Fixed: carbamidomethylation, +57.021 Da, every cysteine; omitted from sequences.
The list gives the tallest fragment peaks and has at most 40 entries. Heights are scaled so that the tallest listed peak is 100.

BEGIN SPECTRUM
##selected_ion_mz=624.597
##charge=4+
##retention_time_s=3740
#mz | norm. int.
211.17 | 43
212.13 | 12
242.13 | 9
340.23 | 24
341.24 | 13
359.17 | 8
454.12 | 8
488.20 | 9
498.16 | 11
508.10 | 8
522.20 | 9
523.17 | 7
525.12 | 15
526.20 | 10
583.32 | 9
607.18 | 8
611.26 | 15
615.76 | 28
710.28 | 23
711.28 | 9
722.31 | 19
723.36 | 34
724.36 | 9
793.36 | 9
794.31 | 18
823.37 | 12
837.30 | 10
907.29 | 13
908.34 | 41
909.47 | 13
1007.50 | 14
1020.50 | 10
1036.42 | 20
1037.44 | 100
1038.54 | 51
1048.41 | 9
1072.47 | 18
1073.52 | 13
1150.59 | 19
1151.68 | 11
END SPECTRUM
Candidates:
1. ERPDLVLLDMKIPGMDGIEILK: fairly high
Calculated mass: 2494.3539 Da; Bond coverage: 7 of 21; Residues whose order the peaks leave open: E1-D4, L8-D9, M10-I12, G14-K22
Marked peaks: y9++ = 488.20, y10 = 1072.47, y13++ = 723.36, y15++ = 837.30, b4 = 498.16, b5 = 611.26, b6 = 710.28, b7 = 823.37, y2-H2O = 242.13, b6 isotope = 711.28, y10 isotope = 1073.52

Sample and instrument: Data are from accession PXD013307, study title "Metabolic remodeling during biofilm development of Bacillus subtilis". Derived from Bacillus subtilis subsp. subtilis NCIB 3610 = ATCC 6051 = DSM 10. Experimental condition: strain: NCIB 3610; material: pellicle biofilm cells; time: 28 h. Proteins were proteolysed with trypsin. Fragmentation type: HCD. Fragment masses are of low resolution, good to about 0.5 m/z.